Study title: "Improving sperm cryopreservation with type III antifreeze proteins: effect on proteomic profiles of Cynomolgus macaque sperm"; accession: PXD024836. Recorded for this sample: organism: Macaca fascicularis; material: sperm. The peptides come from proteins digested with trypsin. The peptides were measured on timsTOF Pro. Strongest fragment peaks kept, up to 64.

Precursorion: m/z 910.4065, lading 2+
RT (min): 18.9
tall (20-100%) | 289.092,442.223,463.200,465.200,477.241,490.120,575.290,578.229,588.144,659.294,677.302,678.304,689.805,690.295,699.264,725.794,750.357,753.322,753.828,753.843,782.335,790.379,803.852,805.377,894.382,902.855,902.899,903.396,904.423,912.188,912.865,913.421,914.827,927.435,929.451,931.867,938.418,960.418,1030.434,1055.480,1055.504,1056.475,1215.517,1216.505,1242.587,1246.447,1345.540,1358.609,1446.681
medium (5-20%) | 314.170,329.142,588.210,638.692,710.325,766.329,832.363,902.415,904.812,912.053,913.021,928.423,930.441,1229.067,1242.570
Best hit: AEIQYC[+57.0215]QHLVDQC[+57.0215]R (99%)
Chemical formula: C75H118N24O25S2 | Theoretical neutral mass: 1818.8141 Da | Backbone bonds with an ion: 9 of 13 | Measured neutral mass: 1818.798 Da
Fragment assignments:
927.435,y7
753.828,y11^2
463.200,y3
790.379,y6
1055.504,y8
1215.517,y9
442.223,b4
578.229,y4
659.294,y5-H2O
1030.434,b8
689.805,y10^2
1242.587,b10
677.302,y5
314.170,b3